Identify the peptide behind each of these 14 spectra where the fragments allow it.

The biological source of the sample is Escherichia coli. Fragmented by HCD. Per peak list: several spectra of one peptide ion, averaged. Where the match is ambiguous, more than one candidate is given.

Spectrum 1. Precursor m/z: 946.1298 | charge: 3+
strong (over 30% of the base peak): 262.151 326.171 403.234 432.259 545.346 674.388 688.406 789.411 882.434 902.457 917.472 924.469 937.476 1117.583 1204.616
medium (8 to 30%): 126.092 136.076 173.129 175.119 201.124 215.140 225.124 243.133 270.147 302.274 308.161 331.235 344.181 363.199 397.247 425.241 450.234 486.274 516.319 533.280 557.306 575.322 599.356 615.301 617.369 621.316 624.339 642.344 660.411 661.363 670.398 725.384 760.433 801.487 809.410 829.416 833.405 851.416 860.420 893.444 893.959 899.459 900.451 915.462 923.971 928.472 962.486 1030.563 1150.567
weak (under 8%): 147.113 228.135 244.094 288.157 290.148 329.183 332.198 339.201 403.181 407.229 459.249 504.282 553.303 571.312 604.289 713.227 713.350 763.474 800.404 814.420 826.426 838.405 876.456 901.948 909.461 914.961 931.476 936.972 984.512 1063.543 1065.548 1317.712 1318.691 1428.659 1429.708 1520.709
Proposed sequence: QQHNIPYIAIETDYSTSDVGQLSTR [good, 90%]
Mods: none
Marked peaks: Imm-Y (136.076) | y1 (175.119) | y3 (363.199) | y4-NH3 (459.249) | b9²⁺ (533.280) | b5-NH3 (604.289) | b5 (621.316) | y6 (661.363) | y7 (760.433) | y9 (962.486) | y10 (1063.543) | b9 (1065.548) | y11 (1150.567) | y13 (1428.659)

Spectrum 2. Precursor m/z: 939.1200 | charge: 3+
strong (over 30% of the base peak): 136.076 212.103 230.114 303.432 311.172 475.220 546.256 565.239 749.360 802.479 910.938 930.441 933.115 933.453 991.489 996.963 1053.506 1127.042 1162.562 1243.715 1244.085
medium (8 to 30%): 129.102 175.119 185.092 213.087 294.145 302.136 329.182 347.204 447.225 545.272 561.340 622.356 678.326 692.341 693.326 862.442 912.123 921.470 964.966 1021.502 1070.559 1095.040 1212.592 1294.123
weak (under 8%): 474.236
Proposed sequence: QTVYAFLGDGEM(ox)DEPESKGAITIATR [good, 90%]
Mods: oxidation on M12
Marked peaks: Imm-Y (136.076) | y1 (175.119) | b2-H2O (212.103) | b2-NH3 (213.087) | b2 (230.114) | b3-H2O (311.172) | b3 (329.182) | y3 (347.204) | b4-H2O (474.236) | b4-NH3 (475.220) | b5-H2O (545.272) | b5-NH3 (546.256) | y5 (561.340) | y12²⁺ (622.356) | b6-H2O (692.341) | b6-NH3 (693.326) | y8 (802.479) | b8-H2O (862.442) | y17²⁺ (910.938) | precursor-H2O³⁺ (933.115) | precursor-NH3³⁺ (933.453) | y19-CH4SO²⁺ (964.966) | y19²⁺ (996.963) | y20-CH4SO²⁺ (1021.502) | y20²⁺ (1053.506) | y21-CH4SO²⁺ (1095.040) | y21²⁺ (1127.042) | y22²⁺ (1162.562) | y23²⁺ (1244.085)

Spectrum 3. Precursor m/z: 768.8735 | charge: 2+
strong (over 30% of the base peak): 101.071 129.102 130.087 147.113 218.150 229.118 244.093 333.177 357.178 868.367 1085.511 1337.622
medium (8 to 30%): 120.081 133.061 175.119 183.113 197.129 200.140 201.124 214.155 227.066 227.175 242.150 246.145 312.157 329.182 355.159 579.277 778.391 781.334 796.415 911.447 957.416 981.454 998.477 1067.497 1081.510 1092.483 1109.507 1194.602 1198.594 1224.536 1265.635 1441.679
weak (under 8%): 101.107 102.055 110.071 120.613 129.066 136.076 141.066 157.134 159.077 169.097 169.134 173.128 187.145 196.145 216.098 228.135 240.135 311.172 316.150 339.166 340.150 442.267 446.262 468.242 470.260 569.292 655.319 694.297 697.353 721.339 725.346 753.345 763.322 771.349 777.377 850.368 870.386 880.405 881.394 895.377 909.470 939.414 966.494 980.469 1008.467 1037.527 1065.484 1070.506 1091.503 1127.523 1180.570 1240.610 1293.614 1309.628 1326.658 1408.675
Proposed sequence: QVSAM(ox)ADQMLLDAK [fair, 70%]; alternatively QVSAMADQM(ox)LLDAK [speculative, 20%]
The fragments leave the site open.
Marked peaks under the best match: a1 (101.071) | Imm-K (101.107) | y1-H2O (129.102) | y1-NH3 (130.087) | y1 (147.113) | a2 (200.140) | y2-NH3 (201.124) | y2 (218.150) | b2 (228.135) | y3-NH3 (316.150) | y3 (333.177) | y4 (446.262) | y12²⁺ (655.319) | b10 (1091.503) | y12 (1309.628) | y13 (1408.675)

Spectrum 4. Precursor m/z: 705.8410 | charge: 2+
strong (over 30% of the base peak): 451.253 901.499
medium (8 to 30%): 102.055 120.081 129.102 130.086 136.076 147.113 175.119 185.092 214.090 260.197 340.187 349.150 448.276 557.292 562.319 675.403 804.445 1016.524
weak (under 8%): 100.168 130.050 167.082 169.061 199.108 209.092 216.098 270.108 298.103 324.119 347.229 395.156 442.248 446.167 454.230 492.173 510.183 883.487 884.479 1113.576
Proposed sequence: Q(pyro)GEPDPELNTSLK [firm, 99%]
Mods: cyclisation to pyroglutamate on Q1
Marked peaks: Imm-E (102.055) | y1-H2O (129.102) | y1-NH3 (130.086) | y1 (147.113) | b2 (169.061) | internal-NT (216.098) | y2 (260.197) | a3 (270.108) | b3 (298.103) | internal-PEL (340.187) | y3 (347.229) | b4 (395.156) | y8-H2O²⁺ (442.248) | y4 (448.276) | y8²⁺ (451.253) | internal-PELN (454.230) | b5-H2O (492.173) | b5 (510.183) | y10²⁺ (557.292) | y5 (562.319) | y6 (675.403) | y7 (804.445) | y8-H2O (883.487) | y8-NH3 (884.479) | y8 (901.499) | y9 (1016.524) | y10 (1113.576)

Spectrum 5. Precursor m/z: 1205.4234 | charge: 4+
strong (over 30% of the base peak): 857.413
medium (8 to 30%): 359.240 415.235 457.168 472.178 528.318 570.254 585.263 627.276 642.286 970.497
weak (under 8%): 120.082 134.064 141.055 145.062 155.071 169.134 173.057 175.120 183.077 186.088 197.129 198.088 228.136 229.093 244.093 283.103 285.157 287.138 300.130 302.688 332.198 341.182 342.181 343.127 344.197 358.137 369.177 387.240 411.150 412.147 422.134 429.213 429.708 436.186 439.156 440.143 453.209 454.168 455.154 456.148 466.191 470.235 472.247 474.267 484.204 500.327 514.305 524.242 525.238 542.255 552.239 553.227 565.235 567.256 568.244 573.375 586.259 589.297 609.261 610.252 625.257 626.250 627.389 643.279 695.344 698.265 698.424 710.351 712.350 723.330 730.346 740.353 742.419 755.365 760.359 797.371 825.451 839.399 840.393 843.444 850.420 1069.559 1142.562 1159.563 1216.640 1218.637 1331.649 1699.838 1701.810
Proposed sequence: PVAFIGLLVPHLARFWAGFDQRN(deam)VLPVSMLLGATLM(ox)LLADVLAR [tentative, 40%]; alternatively PVAFIGLLVPHLARFWAGFDQRN(deam)VLPVSM(ox)LLGATLMLLADVLAR [speculative, 20%]; alternatively something else [tentative, 40%]
The fragments leave the site open.
Marked peaks under the best match: Imm-F (120.082) | a2 (169.134) | y1 (175.120) | b2 (197.129) | y3 (359.240) | a4 (387.240) | b4 (415.235) | a5 (500.327) | b5 (528.318) | b7 (698.424)

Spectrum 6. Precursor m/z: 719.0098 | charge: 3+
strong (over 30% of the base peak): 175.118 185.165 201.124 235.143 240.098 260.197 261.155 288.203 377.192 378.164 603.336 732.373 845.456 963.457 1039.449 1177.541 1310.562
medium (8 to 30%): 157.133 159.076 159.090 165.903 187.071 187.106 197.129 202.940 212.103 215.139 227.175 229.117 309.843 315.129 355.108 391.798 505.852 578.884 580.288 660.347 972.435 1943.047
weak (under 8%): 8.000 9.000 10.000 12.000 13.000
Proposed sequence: Q(pyro)QENEARAEAAELEVDELK [good, 90%]
Mods: cyclisation to pyroglutamate on Q1
Marked peaks: a2 (212.103) | b2 (240.098) | y2 (260.197) | internal-NEA (315.129) | y5 (603.336) | y6 (732.373) | y7 (845.456) | b9 (1039.449) | b12 (1310.562)

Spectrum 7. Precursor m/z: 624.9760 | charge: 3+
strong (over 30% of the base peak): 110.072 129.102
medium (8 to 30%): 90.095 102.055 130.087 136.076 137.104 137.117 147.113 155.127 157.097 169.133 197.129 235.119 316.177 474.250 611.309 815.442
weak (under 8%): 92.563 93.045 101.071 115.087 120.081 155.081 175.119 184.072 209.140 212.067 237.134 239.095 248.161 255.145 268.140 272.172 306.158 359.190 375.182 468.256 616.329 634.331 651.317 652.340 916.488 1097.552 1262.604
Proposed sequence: Q(pyro)RLSPSLGESSHHVCPR [firm, 99%]
Mods: cyclisation to pyroglutamate on Q1
Marked peaks: Imm-E (102.055) | Imm-H (110.072) | y1 (175.119) | y2-NH3 (255.145) | b2 (268.140) | y2 (272.172) | y5²⁺ (306.158) | y3 (375.182) | b4 (468.256) | y4 (474.250) | y5 (611.309) | b6-H2O (634.331) | b6 (652.340) | b12 (1262.604)

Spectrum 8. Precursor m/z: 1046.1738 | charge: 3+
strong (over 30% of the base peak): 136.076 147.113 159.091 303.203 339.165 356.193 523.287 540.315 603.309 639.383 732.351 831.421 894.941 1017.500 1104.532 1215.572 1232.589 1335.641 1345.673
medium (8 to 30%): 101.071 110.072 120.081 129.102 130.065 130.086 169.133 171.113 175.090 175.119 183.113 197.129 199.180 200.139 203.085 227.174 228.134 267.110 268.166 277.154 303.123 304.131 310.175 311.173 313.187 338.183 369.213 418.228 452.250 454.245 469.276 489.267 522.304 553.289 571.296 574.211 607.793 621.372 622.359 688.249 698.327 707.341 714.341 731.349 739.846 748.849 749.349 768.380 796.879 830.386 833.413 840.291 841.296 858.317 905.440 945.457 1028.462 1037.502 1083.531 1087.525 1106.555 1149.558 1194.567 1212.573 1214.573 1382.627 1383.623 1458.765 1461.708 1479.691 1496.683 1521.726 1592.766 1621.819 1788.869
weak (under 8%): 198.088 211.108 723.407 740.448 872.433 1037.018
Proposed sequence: QVQLAVTNNDEN(deam)STYLIQSWVENADGVK [fair, 80%]; alternatively QVQLAVTNN(deam)DENSTYLIQSWVENADGVK [speculative, 10%]; alternatively QVQLAVTN(deam)NDENSTYLIQSWVENADGVK [speculative, 10%]
The fragments leave the site open.
Marked peaks under the best match: a1 (101.071) | y1-H2O (129.102) | y1-NH3 (130.086) | Imm-Y (136.076) | y1 (147.113) | Imm-W (159.091) | internal-AV (171.113) | internal-LI-CO (199.180) | a2 (200.139) | b2-NH3 (211.108) | internal-LI (227.174) | b2 (228.134) | internal-YL (277.154) | y3 (303.203) | internal-QLA (313.187) | b3-H2O (338.183) | b3-NH3 (339.165) | b3 (356.193) | y4 (418.228) | b4-NH3 (452.250) | b4 (469.276) | y5 (489.267) | b5-H2O (522.304) | b5-NH3 (523.287) | b5 (540.315) | y6 (603.309) | y11-H2O²⁺ (607.793) | b6-H2O (621.372) | b6-NH3 (622.359) | b6 (639.383) | y7-H2O (714.341) | b7-NH3 (723.407) | y7 (732.351) | y8 (831.421) | y9 (1017.500) | y10 (1104.532) | b11-H2O (1194.567) | y11-H2O (1214.573) | y11-NH3 (1215.572) | y11 (1232.589) | y12 (1345.673) | y13 (1458.765) | y14 (1621.819)

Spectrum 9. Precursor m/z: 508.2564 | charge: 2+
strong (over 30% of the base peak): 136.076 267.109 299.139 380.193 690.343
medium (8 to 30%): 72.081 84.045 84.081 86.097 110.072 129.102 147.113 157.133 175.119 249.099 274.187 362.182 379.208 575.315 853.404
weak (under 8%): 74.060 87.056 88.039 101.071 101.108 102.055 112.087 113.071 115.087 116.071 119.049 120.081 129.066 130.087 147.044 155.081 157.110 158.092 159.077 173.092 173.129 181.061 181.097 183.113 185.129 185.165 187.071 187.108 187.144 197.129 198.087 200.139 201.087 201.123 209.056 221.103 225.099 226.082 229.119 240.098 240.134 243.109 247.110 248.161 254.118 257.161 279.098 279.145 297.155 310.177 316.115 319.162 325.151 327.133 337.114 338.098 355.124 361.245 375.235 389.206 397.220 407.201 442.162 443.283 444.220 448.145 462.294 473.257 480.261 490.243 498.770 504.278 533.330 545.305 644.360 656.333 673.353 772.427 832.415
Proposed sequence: Q(pyro)NEQATLTK [good, 90%]
Mods: cyclisation to pyroglutamate on Q1
Marked peaks: Imm-T (74.060) | a1 (84.045) | Imm-K-NH3 (84.081) | Imm-L/I (86.097) | Imm-N (87.056) | Imm-Q (101.071) | Imm-K (101.108) | Imm-E (102.055) | y1-H2O (129.102) | y1-NH3 (130.087) | y1 (147.113) | a2 (198.087) | b2-NH3 (209.056) | b2 (226.082) | y2 (248.161) | a3 (327.133) | b3-H2O (337.114) | b3-NH3 (338.098) | b3 (355.124) | y3 (361.245) | y4 (462.294) | y5 (533.330) | y6-NH3 (644.360) | y7-H2O (772.427)

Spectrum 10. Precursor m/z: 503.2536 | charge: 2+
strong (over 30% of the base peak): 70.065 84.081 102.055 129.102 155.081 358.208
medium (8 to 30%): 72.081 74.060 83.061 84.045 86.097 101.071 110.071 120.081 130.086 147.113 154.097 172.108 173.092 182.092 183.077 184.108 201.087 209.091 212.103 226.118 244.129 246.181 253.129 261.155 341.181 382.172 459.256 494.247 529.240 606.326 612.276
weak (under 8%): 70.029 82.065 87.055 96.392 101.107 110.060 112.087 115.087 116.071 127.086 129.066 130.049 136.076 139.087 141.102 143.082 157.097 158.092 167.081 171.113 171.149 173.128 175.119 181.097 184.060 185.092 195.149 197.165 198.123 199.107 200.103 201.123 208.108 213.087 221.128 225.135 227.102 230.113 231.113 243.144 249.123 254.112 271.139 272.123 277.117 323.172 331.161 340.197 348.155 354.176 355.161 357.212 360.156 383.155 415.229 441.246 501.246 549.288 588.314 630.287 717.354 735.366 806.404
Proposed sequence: QAAEFTPNK [firm, 99%]
Mods: none
Marked peaks: Imm-P (70.065) | Imm-T (74.060) | Imm-E-H2O (84.045) | Imm-K-NH3 (84.081) | Imm-N (87.055) | a1 (101.071) | Imm-K (101.107) | Imm-E (102.055) | internal-AA-CO (115.087) | Imm-F (120.081) | y1-H2O (129.102) | y1-NH3 (130.086) | internal-AA (143.082) | y1 (147.113) | internal-TP-CO (171.113) | a2 (172.108) | internal-AE-CO (173.092) | internal-TP-H2O (181.097) | b2-H2O (182.092) | b2-NH3 (183.077) | internal-PN-CO (184.108) | internal-TP (199.107) | b2 (200.103) | internal-AE (201.087) | internal-PN (212.103) | y4-H2O²⁺ (221.128) | internal-FT-H2O (231.113) | a3 (243.144) | y2-NH3 (244.129) | internal-FT (249.123) | b3-H2O (253.129) | b3-NH3 (254.112) | y2 (261.155) | b3 (271.139) | internal-AAE (272.123) | internal-EF (277.117) | y3-H2O (340.197) | y3-NH3 (341.181) | internal-AEF (348.155) | y3 (358.208) | b4-H2O (382.172) | b4-NH3 (383.155) | y4-H2O (441.246) | y4 (459.256) | precursor-H2O²⁺ (494.247) | b5-H2O (529.240) | y5-H2O (588.314) | y5 (606.326) | b6-H2O (630.287) | y6-H2O (717.354) | y6 (735.366) | y7 (806.404)

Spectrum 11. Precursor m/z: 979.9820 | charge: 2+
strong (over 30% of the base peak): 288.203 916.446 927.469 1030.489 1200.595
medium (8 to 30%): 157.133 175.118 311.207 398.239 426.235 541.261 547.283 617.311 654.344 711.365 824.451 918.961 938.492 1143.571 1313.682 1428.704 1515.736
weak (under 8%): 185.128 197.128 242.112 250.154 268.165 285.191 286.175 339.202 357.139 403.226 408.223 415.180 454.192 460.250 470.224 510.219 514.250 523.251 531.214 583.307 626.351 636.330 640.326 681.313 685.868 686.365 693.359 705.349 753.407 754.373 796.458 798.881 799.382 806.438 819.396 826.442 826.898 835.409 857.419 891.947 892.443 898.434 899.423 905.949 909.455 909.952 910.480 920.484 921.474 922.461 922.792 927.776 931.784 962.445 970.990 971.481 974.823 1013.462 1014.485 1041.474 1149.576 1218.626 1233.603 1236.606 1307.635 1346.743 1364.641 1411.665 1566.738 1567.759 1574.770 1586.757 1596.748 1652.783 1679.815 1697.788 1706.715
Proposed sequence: QQQPLASFQN(deam)EVQPSTR [good, 90%]
Mods: deamidation on N10
Marked peaks: y1 (175.118) | y4 (460.250) | y7-NH3 (799.382) | precursor-H2O²⁺ (970.990) | precursor-NH3²⁺ (971.481) | y9-H2O (1041.474) | y12 (1364.641) | y14 (1574.770) | b14 (1596.748)

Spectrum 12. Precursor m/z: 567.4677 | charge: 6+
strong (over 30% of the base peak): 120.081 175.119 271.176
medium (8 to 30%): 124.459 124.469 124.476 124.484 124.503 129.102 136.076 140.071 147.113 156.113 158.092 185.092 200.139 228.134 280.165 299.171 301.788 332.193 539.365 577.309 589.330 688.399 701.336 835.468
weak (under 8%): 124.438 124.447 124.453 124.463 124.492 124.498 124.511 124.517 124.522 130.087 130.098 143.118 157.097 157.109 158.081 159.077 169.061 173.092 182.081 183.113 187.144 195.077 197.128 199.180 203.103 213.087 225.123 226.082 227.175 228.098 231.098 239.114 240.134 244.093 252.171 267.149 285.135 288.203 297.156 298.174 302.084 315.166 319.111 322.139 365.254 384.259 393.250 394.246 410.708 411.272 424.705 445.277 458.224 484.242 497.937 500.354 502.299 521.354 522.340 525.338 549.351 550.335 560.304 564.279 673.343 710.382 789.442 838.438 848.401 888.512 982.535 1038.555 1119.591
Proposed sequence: QQTFTVGN(deam)KPTAVTPKETITHHFFVSGIGQK [good, 90%]
Mods: deamidation on N8
Marked peaks: Imm-F (120.081) | y1-H2O (129.102) | y1-NH3 (130.087) | y1 (147.113) | b2-H2O (239.114) | y3-NH3 (315.166) | y3 (332.193) | y4 (445.277) | y5 (502.299) | y10²⁺ (560.304) | y6 (589.330) | y7 (688.399) | y8 (835.468) | y9 (982.535) | y10 (1119.591)

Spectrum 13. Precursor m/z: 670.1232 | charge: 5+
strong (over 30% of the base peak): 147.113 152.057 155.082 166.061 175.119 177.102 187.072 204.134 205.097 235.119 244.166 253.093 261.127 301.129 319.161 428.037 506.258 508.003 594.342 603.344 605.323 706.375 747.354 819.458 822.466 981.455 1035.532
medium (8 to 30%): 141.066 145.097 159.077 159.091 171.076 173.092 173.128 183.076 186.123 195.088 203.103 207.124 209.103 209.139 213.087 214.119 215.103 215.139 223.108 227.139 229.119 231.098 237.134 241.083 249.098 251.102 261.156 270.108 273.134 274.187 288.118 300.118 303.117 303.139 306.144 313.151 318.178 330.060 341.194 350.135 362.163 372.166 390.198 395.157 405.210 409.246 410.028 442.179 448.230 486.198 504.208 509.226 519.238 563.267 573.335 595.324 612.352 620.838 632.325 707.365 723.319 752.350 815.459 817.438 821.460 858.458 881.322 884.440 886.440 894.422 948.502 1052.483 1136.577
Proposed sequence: PN(deam)GLH(ph)T(ph)RPAAQFVKEAKGFTSEITVTSNGK [good, 90%]
Mods: deamidation on N2, phosphorylation on H5 and phosphorylation on T6
Marked peaks: y1 (147.113) | y2-H2O (186.123) | y2 (204.134) | b2 (213.087) | b3 (270.108) | internal-GFT (306.144) | y3 (318.178) | y4 (405.210) | y5 (506.258) | y6 (605.323) | y7 (706.375) | y8 (819.458) | y9 (948.502) | b26³⁺ (981.455) | y10 (1035.532) | y11 (1136.577)

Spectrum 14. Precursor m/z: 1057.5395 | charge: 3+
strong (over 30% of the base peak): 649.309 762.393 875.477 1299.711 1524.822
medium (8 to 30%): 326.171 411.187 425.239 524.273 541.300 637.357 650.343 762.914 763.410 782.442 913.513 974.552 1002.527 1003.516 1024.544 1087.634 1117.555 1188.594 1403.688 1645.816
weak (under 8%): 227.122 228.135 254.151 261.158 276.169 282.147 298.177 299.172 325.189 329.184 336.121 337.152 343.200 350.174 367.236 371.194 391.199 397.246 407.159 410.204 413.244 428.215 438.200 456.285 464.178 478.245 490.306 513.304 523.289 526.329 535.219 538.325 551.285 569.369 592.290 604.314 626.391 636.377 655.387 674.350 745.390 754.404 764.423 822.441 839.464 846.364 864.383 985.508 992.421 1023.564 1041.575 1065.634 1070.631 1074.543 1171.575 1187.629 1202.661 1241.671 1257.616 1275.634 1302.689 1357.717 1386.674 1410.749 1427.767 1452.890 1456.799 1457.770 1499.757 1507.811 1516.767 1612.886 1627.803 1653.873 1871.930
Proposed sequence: QGIELIQGYDASQ(deam)LEPQPDLVIIGNAMTR [good, 85%]; alternatively QGIELIQGYDASQLEPQ(deam)PDLVIIGNAMTR [speculative, 10%]
The fragments leave the site open.
Mods: deamidation on Q13
Marked peaks under the best match: y2 (276.169) | b3-NH3 (282.147) | b3 (299.172) | internal-PDL (326.171) | internal-GYD (336.121) | internal-GYDA (407.159) | b4-H2O (410.204) | b4-NH3 (411.187) | internal-GIEL (413.244) | internal-PDLV (425.239) | b4 (428.215) | internal-PQPD (438.200) | internal-QGYD (464.178) | y4 (478.245) | a5 (513.304) | b5-H2O (523.289) | b5-NH3 (524.273) | internal-PDLVI (538.325) | b5 (541.300) | internal-PQPDL (551.285) | y5 (592.290) | b6-H2O (636.377) | b6-NH3 (637.357) | y6 (649.309) | internal-PQPDLV (650.343) | y14-NH3²⁺ (754.404) | y7 (762.393) | y14²⁺ (762.914) | b7-H2O (764.423) | b7 (782.442) | b8-NH3 (822.441) | b8 (839.464) | y8 (875.477) | y9 (974.552) | b9-NH3 (985.508) | b9 (1002.527) | y10 (1087.634) | b10 (1117.555) | b11-NH3 (1171.575) | b11 (1188.594) | y11 (1202.661) | b12-H2O (1257.616) | b12 (1275.634) | y12 (1299.711) | y13-NH3 (1410.749) | y13 (1427.767) | b14-H2O (1499.757) | y14-NH3 (1507.811) | y14 (1524.822) | y15 (1653.873)